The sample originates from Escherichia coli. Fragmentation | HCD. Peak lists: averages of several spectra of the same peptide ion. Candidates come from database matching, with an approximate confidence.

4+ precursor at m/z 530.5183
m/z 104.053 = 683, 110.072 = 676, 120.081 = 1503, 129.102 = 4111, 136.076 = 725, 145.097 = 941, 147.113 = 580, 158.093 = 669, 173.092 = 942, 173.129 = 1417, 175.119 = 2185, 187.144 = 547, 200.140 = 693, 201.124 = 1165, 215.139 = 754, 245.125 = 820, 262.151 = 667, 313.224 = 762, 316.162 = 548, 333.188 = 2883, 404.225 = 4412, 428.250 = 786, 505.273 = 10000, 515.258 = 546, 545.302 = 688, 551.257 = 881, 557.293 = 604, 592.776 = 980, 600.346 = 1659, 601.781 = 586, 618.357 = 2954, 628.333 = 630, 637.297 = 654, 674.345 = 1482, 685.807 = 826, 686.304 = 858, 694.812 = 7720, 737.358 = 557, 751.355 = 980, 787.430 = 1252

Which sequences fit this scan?
1. KAIDEAKDDDTADILTAASR, firm, 99%

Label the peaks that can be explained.
ion	m/z
TA-CO internal	145.097
y1-NH3	158.093
TA internal	173.092
y1	175.119
LT-CO internal	187.144
b2	200.140
LT internal	215.139
y2-NH3	245.125
y2	262.151
b3	313.224
y3-NH3	316.162
y3	333.188
y4	404.225
b4	428.250
y5	505.273
b10 2+	551.257
b5	557.293
b11-H2O 2+	592.776
y6-H2O	600.346
b11 2+	601.781
y6	618.357
b6	628.333
b12 2+	637.297
b13-H2O 2+	685.807
b13-NH3 2+	686.304
b13 2+	694.812
y14-H2O 2+	737.358
b14 2+	751.355

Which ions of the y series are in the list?
y1, y2, y3, y4, y5 and y6.

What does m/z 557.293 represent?
The ion observed at m/z 557.293 is b5. It represents the first 5 residues (KAIDE), charge 1+.

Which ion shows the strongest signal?
The ion y5 gives the peak at m/z 505.273; it corresponds to the last 5 residues (TAASR), charge 1+.

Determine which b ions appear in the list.
b2, b3, b4, b5, b6, b10, b11, b12, b13 and b14.